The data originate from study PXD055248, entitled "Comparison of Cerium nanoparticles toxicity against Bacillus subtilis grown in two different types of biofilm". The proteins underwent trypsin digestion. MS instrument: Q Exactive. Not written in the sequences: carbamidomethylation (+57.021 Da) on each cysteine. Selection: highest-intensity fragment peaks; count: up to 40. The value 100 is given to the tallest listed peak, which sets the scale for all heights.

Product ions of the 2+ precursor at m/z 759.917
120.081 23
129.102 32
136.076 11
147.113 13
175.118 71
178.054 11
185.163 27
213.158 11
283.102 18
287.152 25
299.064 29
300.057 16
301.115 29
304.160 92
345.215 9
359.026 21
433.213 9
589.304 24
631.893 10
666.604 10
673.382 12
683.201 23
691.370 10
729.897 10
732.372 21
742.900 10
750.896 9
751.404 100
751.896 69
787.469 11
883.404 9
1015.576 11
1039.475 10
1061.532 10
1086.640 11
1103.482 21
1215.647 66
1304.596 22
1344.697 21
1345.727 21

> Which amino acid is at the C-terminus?
Arginine, written R.

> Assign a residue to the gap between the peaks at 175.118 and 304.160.
Between the peaks lies a gap of 129.042, matching glutamate (E), for which the residue mass is 129.043.

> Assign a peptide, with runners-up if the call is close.
  FREAVEILKEER, probability 99%

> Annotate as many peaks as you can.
{"F immonium": 120.081, "y1": 175.118, "b2-NH3": 287.152, "y2": 304.160, "b3": 433.213, "b6": 732.372, "prec-NH3++": 751.404, "y6": 787.469, "y8": 1015.576, "b9": 1086.640, "y10": 1215.647, "b11": 1344.697}

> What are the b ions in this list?
b3, b6, b9 and b11.